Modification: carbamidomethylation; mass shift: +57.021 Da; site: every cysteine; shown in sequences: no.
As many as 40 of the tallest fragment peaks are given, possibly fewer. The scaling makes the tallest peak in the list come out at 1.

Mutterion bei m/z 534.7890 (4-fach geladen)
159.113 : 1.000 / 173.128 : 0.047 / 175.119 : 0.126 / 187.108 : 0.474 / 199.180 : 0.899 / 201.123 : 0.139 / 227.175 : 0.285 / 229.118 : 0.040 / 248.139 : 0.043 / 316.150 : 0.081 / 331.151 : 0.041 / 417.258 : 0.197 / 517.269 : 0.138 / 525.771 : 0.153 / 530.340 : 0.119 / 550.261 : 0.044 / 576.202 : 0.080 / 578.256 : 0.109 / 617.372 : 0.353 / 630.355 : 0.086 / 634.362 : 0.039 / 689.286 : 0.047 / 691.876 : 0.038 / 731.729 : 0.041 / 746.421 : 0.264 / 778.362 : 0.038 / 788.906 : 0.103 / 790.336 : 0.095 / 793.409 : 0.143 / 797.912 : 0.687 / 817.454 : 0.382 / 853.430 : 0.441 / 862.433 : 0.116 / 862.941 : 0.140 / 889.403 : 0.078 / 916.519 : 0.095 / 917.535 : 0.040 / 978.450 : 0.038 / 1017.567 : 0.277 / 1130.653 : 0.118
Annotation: 159.113 int(SV-CO); 199.180 a2; 797.912 y13++; 187.108 int(SV); 853.430 y14-H2O++; 817.454 y6; 617.372 y4; 227.175 b2; 1017.567 y8; 746.421 y5; 417.258 y2; 862.941 y14++ M+1; 201.123 int(LS); 175.119 y1; 530.340 y3; 1130.653 y9; 862.433 y14++; 578.256 int(PDDHL); 788.906 y13-H2O++; 916.519 y7; 316.150 int(SVE); 173.128 int(LS-CO); 229.118 int(VE); 634.362 y10++; 691.876 y11++
Sequences that fit: {"LLSVEPDDHLTVAESLK(+114.04)R": "confident, 99%"}
Modified residues: a diglycine remnant of ubiquitin on K17
Chemical formula: C92H154N26O32
Calculated monoisotopic mass: 2135.1222 Da
Precursor mass error: +2.2 ppm
Share of listed intensity explained: 86%
Bond coverage: 14 of 17
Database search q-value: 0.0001
From protein: RCC1 and BTB domain-containing protein 2 (Rcbtb2, Q99LJ7)
Observed mass: 2135.127 Da
Order not shown by the fragments: S3-V4, P6-D7

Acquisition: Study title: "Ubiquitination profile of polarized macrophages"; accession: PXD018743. Sample species: Mus musculus. Sample conditions: material: macrophages; treatment: vehicle (PBS); extract: K-ε-GG ubiquitin remnant peptide enrichment. Digestion protease: trypsin. Recorded with HCD fragmentation (instrument: Q Exactive).